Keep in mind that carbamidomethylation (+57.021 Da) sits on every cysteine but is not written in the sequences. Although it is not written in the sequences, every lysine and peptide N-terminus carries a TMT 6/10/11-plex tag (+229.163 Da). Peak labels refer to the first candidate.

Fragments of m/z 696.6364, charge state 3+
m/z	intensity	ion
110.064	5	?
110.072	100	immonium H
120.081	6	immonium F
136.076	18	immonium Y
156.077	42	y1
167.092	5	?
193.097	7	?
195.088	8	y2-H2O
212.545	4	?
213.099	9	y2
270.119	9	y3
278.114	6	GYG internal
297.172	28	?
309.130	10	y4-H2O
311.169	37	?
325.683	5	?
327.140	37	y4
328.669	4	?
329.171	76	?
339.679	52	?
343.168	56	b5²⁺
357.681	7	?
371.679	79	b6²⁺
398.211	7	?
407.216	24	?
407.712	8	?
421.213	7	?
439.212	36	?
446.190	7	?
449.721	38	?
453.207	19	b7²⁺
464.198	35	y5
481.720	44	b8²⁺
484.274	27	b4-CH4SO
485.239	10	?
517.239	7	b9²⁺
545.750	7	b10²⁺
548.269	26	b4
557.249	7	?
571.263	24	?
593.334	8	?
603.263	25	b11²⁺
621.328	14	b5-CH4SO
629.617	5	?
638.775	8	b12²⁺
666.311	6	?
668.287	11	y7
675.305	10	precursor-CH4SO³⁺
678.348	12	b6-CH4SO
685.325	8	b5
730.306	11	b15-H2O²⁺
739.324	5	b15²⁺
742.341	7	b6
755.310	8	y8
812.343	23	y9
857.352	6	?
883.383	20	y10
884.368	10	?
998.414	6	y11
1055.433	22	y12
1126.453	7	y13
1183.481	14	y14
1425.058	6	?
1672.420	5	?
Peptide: GM(+15.99)GGHGYGAGDAGSGFHGGGH (99%)
Chemical formula: C84[13C]4H123N28[15N]O29S
Monoisotopic mass: 2086.8867 Da
Precursor error: +0.3 ppm
Cleavage: one end was not made by the enzyme
Order taken from the database: G1-G4

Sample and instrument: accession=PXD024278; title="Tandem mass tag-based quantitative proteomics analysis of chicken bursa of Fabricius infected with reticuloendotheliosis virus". Source organism: Gallus gallus. The sample: strain: specific-pathogen-free chicken; material: bursa of Fabricius; fraction: 8. Proteolytic enzyme: trypsin. Fragmentation: HCD; instrument: Q Exactive Plus.